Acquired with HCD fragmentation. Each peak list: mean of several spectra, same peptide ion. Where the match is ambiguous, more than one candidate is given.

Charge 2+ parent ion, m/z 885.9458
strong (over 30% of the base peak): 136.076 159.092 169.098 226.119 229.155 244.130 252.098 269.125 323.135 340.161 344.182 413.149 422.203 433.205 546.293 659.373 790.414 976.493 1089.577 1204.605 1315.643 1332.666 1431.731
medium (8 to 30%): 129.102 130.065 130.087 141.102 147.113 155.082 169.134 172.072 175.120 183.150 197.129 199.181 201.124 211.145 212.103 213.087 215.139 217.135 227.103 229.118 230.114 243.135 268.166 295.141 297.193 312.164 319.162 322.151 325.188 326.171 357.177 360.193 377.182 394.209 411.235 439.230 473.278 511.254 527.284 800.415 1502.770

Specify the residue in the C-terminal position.
K = lysine.

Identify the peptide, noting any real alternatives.
1. NGPAVQDLWMLLNGDK - 0.99

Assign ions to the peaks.
1332.666: y(11)+, 323.135: b(4)-NH3+, 1204.605: y(10)+, 976.493: y(8)+, 433.205: y(4)+, 790.414: y(7)+, 269.125: b(3)+, 546.293: y(5)+, 659.373: y(6)+, 1315.643: y(11)-NH3+, 340.161: b(4)+, 169.098: int PA, 226.119: int GPA, 252.098: b(3)-NH3+, 1431.731: y(12)+, 244.130: y(2)-H2O+, 1089.577: y(9)+, 159.092: imm(W), 422.203: b(5)-NH3+, 325.188: int GPAV, 319.162: y(3)+, 147.113: y(1)+, 129.102: y(1)-H2O+, 800.415: y(14)++, 268.166: int PAV, 312.164: a(4)+, 439.230: b(5)+, 141.102: int PA-CO, 411.235: a(5)+, 322.151: b(4)-H2O+, 155.082: int GP, 1502.770: y(13)+, 511.254: int PAVQD, 201.124: int DL-CO, 357.177: int QDL, 130.087: y(1)-NH3+, 229.118: int DL, 172.072: b(2)+

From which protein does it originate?
Stress response kinase A (srkA, P0C0K3), residues 223 to 238.

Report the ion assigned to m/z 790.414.
m/z 790.414 is labelled y(7)+, which refers to the last 7 residues (MLLNGDK), charge 1+.

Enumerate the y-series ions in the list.
y1, y3, y4, y5, y6, y7, y8, y9, y10, y11, y12, y13 and y14.

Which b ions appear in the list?
b2, b3, b4 and b5.